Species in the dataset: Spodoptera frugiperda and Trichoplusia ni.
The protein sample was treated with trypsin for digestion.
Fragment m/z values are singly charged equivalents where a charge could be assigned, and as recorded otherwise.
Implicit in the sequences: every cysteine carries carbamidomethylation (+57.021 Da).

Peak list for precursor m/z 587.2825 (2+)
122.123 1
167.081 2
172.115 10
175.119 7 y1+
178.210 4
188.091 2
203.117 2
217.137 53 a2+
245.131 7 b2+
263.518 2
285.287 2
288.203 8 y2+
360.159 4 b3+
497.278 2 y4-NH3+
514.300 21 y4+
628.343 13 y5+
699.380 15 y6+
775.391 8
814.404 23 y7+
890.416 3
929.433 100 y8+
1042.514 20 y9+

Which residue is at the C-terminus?
Arginine, symbol R.

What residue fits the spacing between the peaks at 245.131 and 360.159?
Peak-to-peak difference 115.028; matches aspartate (D), residue mass 115.027.

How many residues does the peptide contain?
10 residues.

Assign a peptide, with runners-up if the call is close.
1. MLDDANPEIR | 99%

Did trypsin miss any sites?
None.